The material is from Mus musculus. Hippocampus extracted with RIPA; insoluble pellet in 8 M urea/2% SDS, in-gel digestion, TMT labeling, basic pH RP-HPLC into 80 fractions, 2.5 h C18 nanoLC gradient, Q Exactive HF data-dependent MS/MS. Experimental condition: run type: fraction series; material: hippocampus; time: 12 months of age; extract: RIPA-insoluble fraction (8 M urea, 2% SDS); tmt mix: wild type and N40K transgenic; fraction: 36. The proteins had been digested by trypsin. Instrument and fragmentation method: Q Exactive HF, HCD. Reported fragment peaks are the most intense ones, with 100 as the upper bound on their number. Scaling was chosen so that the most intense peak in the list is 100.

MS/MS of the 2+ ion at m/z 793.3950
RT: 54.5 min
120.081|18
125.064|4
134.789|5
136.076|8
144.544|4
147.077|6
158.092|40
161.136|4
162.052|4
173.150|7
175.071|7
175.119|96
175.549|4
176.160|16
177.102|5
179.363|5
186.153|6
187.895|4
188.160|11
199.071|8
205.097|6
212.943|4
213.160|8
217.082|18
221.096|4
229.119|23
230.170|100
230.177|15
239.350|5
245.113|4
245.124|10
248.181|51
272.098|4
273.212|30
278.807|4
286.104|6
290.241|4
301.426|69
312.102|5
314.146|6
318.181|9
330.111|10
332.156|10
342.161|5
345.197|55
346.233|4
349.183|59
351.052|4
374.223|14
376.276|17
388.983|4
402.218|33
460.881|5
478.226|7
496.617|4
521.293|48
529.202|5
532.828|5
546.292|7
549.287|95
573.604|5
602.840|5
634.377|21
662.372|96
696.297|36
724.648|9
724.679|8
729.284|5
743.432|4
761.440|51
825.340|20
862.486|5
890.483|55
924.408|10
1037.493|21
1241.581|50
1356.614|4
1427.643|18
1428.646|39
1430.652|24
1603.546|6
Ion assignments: 230.17 (tag ion), 175.12 (y1), 662.37 (b4), 549.29 (b3), 349.18 (y3), 345.20 (b1), 890.48 (b6), 761.44 (b5), 1241.58 (y11), 521.29 (a3), 158.09 (y1-17), 696.30 (y6), 402.22 (b2), 229.12 (int VE), 1037.49 (y9), 634.38 (a4), 825.34 (y7), 120.08 (immonium F), 217.08 (int SE), 374.22 (a2), 245.12 (y2-17), 332.16 (y3-17), 924.41 (y8), 318.18 (int GFL), 199.07 (int SE-18), 213.16 (int LV), 175.07 (int SS), 478.23 (y4), 147.08 (int SS-28), 205.10 (int GF), 862.49 (a6), 177.10 (int GF-28), 743.43 (b5-18)
Best match: [+229.1629]-DGFLVEMSESSR
Confidence: near certain, 99%
Molecular formula: C64[13C]4H109N16[15N]O24S | Calculated monoisotopic mass: 1584.7657 Da | Precursor mass error: +6.2 ppm | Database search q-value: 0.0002 | Protein match: Active breakpoint cluster region-related protein (Abr, Q5SSL4)